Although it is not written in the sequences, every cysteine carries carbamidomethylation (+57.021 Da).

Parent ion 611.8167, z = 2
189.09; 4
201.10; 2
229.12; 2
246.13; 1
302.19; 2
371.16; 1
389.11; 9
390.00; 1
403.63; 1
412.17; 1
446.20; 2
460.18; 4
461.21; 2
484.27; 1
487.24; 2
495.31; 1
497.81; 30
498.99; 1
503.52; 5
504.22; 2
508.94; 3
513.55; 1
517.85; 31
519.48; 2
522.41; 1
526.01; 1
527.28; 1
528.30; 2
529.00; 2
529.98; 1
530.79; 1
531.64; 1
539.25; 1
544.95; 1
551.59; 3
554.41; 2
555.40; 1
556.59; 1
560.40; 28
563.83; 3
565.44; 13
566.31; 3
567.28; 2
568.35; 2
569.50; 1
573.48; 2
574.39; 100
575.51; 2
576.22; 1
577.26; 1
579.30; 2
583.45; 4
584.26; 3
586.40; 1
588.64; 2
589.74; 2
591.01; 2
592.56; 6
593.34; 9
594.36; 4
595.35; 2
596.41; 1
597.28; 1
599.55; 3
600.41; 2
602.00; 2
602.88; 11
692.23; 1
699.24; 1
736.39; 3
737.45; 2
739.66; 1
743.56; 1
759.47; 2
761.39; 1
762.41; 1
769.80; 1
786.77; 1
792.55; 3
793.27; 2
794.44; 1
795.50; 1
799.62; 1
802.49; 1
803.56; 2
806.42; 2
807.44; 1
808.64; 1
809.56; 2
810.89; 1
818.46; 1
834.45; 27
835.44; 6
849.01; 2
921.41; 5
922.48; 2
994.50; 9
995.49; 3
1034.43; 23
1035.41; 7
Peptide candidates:
1) DLCPHLGQILG - 99%
Modifications: only the fixed ones; Elemental formula: C53H87N15O16S; Theoretical neutral mass: 1221.6176 Da; Precursor error: +1.0 ppm; Intensity explained: 62%; Peptide ends: one end was not made by the enzyme; Residues the ladder does not order: D1-L2, P4-L6, G7-Q8
Explained peaks: 574.39 is b10 2+ | 517.85 is b9 2+ | 497.81 is y9 2+ | 834.45 is y8 | 1034.43 is b9 | 565.44 is b10-H2O 2+ | 602.88 is p-H2O 2+ | 994.50 is y9 | 389.11 is b3 | 1035.41 is b9 isotope | 835.44 is y8 isotope | 921.41 is b8 | 189.09 is y2 | 736.39 is b6 | 995.49 is y9 isotope | 201.10 is a2 | 229.12 is b2 | 922.48 is b8 isotope | 390.00 is b3 isotope

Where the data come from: Experimental condition: run type: standard; material: synthetic tryptic peptide pool. MS/MS on Orbitrap Fusion ETD, fragmentation by CID. Fragment masses are of low resolution, good to about 0.5 m/z. The sample consists of synthetic peptides.